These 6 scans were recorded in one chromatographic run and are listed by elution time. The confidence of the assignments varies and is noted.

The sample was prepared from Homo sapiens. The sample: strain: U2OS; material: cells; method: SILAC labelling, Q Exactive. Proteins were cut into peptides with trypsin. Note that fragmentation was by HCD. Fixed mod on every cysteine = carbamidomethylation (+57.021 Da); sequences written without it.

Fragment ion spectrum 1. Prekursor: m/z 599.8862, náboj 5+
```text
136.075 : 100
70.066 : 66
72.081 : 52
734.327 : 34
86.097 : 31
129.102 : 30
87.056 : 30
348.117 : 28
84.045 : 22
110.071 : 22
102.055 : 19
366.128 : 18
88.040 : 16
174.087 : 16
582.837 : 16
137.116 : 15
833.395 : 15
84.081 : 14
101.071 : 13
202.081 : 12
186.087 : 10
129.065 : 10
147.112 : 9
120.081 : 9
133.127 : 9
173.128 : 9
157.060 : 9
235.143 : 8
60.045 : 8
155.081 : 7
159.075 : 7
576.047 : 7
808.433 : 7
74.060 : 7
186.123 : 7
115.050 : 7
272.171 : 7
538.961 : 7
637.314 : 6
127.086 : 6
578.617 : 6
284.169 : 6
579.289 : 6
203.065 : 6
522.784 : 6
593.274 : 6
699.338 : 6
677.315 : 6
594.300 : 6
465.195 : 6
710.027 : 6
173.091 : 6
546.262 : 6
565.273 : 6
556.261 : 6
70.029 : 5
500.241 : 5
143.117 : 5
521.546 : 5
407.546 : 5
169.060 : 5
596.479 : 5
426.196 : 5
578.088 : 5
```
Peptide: NSSYVHGGVDASGKPQEAVYGQNDIHHK selected as M+1 [long shot, 35%]; alternatively NSSYVHGGVDASGKPQ[+0.9840]EAVYGQNDIHHK [long shot, 10%]; alternatively N[+0.9840]SSYVHGGVDASGKPQEAVYGQNDIHHK [long shot, 5%]
Explained peaks (top candidate):
147.112,y(1)
74.060,y(1)++
284.169,y(2)
556.261,y(9)++
202.081,b(2)
129.102,y(1)-H2O
87.056,a(1)
174.087,a(2)
115.050,int(GG)
159.075,int(AS)
186.087,int(GQ)
186.123,int(GK)
426.196,int(PQEA)
60.045,imm(S)
70.066,imm(P)
72.081,imm(V)
84.045,imm(E-H2O)
84.081,imm(K-NH3)
86.097,imm(L/I)
88.040,imm(D)
101.071,imm(Q)
102.055,imm(E)
110.071,imm(H)
136.075,imm(Y)

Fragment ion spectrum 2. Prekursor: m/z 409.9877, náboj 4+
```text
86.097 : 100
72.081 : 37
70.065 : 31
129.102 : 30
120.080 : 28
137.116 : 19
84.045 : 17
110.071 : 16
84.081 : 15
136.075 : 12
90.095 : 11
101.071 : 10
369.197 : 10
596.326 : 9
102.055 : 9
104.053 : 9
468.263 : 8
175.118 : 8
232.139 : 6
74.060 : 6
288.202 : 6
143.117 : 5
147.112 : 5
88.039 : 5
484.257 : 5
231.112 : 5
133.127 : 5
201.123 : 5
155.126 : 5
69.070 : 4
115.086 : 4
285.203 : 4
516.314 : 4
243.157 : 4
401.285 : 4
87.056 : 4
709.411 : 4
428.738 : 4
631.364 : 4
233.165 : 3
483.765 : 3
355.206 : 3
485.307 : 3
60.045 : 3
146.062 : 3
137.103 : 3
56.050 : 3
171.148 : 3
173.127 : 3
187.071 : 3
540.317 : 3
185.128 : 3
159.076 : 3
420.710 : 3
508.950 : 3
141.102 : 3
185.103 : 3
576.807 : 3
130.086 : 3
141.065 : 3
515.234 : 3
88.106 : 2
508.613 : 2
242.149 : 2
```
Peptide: IKKDPAQFLQVHGR [near certain, 99%]
Explained peaks:
175.118,y(1)
232.139,y(2)
369.197,y(3)
185.103,y(3)++
468.263,y(4)
596.326,y(5)
709.411,y(6)
355.206,y(6)++
428.738,y(7)++
576.807,y(10)++
508.613,y(13)+++
485.307,b(4)
243.157,b(4)++
484.257,y(8)-NH3++
242.149,int(LQ)
70.065,imm(P)
72.081,imm(V)
84.045,imm(Q-NH3)
84.081,imm(K-NH3)
86.097,imm(L/I)
88.039,imm(D)
101.071,imm(Q)
110.071,imm(H)
120.080,imm(F)
508.950,y(13)+++ isotope

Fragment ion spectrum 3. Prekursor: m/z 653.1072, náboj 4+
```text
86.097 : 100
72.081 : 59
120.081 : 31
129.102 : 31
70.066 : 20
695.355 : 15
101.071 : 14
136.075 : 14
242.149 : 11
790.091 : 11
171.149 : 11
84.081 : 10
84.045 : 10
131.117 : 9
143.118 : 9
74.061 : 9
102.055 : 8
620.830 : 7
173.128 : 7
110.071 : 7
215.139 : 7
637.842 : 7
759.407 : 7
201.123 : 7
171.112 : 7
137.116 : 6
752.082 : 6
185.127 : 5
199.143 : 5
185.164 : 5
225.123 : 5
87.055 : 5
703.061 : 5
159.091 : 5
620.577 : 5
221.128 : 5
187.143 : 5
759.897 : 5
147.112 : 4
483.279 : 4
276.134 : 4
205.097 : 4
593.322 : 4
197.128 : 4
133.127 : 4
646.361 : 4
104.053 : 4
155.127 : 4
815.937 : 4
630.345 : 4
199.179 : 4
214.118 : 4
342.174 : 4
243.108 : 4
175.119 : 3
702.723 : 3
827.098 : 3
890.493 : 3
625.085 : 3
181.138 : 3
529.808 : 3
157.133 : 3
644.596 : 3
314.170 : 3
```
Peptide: LQDFKSFLLKDSETSQRLANLR [very likely, 90%]
Explained peaks:
175.119,y(1)
529.808,y(9)++
637.842,y(11)++
695.355,y(12)++
759.407,y(13)++
815.937,y(14)++
702.723,y(18)+++
790.091,y(20)+++
242.149,b(2)
225.123,b(2)-NH3
74.061,imm(T)
84.045,imm(E-H2O)
84.081,imm(K-NH3)
86.097,imm(L/I)
87.055,imm(N)
101.071,imm(Q)
102.055,imm(E)
120.081,imm(F)
703.061,y(18)+++ isotope

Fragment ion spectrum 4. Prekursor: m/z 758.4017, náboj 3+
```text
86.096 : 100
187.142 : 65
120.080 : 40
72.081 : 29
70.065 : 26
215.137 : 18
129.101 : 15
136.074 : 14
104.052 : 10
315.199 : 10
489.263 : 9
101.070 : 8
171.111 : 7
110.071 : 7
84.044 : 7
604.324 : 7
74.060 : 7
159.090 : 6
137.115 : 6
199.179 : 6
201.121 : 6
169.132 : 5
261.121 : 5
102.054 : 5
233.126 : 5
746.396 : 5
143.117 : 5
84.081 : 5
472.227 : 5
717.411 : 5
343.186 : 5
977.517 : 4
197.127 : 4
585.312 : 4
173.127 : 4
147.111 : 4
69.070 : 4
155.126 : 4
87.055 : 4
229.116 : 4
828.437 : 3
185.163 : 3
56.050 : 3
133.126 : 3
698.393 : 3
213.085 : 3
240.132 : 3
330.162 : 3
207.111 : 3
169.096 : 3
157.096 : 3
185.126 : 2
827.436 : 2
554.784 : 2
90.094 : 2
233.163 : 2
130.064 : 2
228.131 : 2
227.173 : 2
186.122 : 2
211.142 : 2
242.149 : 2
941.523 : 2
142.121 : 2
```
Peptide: IGFGSFVEKTVMPYISTTPAK [very likely, 90%]
Explained peaks:
147.111,y(1)
74.060,y(1)++
315.199,y(3)
604.324,y(6)
717.411,y(7)
977.517,y(9)
489.263,y(9)++
554.784,y(10)++
171.111,b(2)
129.101,y(1)-H2O
201.121,y(2)-NH3
143.117,a(2)
169.096,int(PA)
229.116,int(VE)
233.126,int(PY-CO)
261.121,int(PY)
70.065,imm(P)
72.081,imm(V)
84.044,imm(E-H2O)
84.081,imm(K-NH3)
86.096,imm(L/I)
102.054,imm(E)
104.052,imm(M)
120.080,imm(F)
136.074,imm(Y)

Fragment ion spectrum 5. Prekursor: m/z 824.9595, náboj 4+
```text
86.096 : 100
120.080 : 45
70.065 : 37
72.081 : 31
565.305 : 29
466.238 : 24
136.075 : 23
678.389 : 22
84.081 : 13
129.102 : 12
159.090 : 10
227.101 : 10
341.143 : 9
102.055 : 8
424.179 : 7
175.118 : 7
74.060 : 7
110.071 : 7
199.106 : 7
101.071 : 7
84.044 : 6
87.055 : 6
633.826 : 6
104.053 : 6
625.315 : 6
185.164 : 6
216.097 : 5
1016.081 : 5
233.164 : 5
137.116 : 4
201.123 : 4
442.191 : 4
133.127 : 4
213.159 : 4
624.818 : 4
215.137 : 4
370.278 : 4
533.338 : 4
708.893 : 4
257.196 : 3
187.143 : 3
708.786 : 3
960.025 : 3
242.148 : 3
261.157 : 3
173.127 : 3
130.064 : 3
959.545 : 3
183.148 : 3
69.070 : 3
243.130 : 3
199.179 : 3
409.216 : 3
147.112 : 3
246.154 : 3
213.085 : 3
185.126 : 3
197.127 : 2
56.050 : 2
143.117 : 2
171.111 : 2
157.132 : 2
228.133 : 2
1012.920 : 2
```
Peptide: KKIYPTIWWLFRDGLLPENTFIVGYAR [very likely, 90%]
Explained peaks:
175.118,y(1)
246.154,y(2)
409.216,y(3)
466.238,y(4)
565.305,y(5)
678.389,y(6)
633.826,y(11)++
257.196,b(2)
129.102,b(2)++
370.278,b(3)
533.338,b(4)
959.545,b(15)++
1016.081,b(16)++
624.818,y(11)-H2O++
625.315,y(11)-NH3++
143.117,int(GL-CO)
171.111,int(GL)
185.164,int(IV-CO)
187.143,int(TI-CO)
197.127,int(TI-H2O)
199.106,int(PT)
213.159,int(IV)
215.137,int(TI)
216.097,int(NT)
227.101,int(PE)
233.164,int(LF-CO)
261.157,int(LF)
341.143,int(PEN)
442.191,int(PENT)
70.065,imm(P)
72.081,imm(V)
74.060,imm(T)
84.044,imm(E-H2O)
84.081,imm(K-NH3)
86.096,imm(L/I)
87.055,imm(N)
102.055,imm(E)
120.080,imm(F)
136.075,imm(Y)
159.090,imm(W)

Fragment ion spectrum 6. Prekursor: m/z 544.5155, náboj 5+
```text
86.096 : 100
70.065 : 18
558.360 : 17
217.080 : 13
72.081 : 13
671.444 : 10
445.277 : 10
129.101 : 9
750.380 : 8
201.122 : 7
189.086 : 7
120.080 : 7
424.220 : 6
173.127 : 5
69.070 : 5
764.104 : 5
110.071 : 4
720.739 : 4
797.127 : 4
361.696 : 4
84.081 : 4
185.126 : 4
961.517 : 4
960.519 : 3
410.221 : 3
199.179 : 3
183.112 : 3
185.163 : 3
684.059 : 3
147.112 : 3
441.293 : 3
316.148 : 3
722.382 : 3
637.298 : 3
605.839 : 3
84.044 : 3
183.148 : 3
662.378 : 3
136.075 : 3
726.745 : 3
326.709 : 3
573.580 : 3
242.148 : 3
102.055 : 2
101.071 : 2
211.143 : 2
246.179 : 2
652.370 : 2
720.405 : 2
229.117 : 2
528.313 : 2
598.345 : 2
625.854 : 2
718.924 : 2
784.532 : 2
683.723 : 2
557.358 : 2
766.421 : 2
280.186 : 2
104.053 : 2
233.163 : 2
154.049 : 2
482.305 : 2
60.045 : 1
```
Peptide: ISEVLQKLQNEILKDLSDGIHVVK [near certain, 99%]
Explained peaks:
147.112,y(1)
246.179,y(2)
173.127,y(3)++
482.305,y(4)
326.709,y(6)++
605.839,y(11)++
662.378,y(12)++
718.924,y(13)++
683.723,y(18)+++
764.104,y(20)+++
797.127,y(21)+++
201.122,b(2)
129.101,y(1)-H2O
183.112,b(2)-H2O
189.086,int(SE-CO)
217.080,int(SE)
229.117,int(EV)
242.148,int(LQ)
316.148,int(SEV)
60.045,imm(S)
72.081,imm(V)
84.044,imm(E-H2O)
84.081,imm(K-NH3)
86.096,imm(L/I)
101.071,imm(Q)
102.055,imm(E)
110.071,imm(H)
684.059,y(18)+++ isotope